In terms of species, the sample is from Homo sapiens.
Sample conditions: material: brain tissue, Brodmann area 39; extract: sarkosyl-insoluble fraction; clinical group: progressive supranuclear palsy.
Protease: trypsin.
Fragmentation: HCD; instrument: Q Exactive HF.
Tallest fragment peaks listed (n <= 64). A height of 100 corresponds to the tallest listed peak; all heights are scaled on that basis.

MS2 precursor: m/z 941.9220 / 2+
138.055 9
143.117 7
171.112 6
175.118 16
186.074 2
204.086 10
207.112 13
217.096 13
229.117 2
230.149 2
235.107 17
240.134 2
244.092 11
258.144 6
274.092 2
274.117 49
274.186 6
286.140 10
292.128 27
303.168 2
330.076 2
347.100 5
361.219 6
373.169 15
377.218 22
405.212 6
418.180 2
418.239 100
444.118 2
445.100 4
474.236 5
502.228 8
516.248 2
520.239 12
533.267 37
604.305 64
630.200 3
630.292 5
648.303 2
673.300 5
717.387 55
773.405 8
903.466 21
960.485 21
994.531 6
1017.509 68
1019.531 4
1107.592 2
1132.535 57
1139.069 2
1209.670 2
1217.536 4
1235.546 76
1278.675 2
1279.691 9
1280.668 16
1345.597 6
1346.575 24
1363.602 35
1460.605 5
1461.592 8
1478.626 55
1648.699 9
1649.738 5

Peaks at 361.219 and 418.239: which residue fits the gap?
Gap 57.020: glycine (G), residue mass 57.021.

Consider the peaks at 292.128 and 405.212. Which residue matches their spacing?
For a gap of 113.084, the match is leucine or isoleucine (L/I), with residue mass 113.084.

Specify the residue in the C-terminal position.
Arginine (R).

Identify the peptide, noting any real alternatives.
FSGLDQCDGGWLADGSVR (prob. 99%)

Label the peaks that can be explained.
175.118 y(1)+ +R, 274.186 y(2)+ +V, 361.219 y(3)+ +S, 418.239 y(4)+ +G, 533.267 y(5)+ +D, 604.305 y(6)+ +A, 717.387 y(7)+ +L, 903.466 y(8)+ +W, 960.485 y(9)+ +G, 1017.509 y(10)+ +G, 1132.535 y(11)+ +D, 1235.546 y(12)+ +C, 1363.602 y(13)+ +Q, 1478.626 y(14)+ +D, 235.107 b(2)+ +FS, 292.128 b(3)+ +G, 405.212 b(4)+ +L, 520.239 b(5)+ +D, 648.303 b(6)+ +Q, 1217.536 y(12)-H2O+, 1345.597 y(13)-H2O+, 1346.575 y(13)-NH3+, 673.300 y(13)-H2O++, 1460.605 y(14)-H2O+, 1461.592 y(14)-NH3+, 217.096 b(2)-H2O+, 274.117 b(3)-H2O+, 502.228 b(5)-H2O+, 630.292 b(6)-H2O+, 207.112 a(2)+, 377.218 a(4)+, 143.117 GL-CO internal, 171.112 GL internal, 229.117 LD internal, 240.134 SGL-H2O internal, 244.092 DQ internal, 258.144 SGL internal, 286.140 GLD internal, 347.100 DQC internal, 373.169 SGLD internal

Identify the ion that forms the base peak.
The ion y(4)+ gives the peak at m/z 418.239; it corresponds to the last 4 residues (GSVR), charge 1+.

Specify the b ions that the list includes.
b2, b3, b4, b5 and b6.

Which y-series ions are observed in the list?
y1, y2, y3, y4, y5, y6, y7, y8, y9, y10, y11, y12, y13 and y14.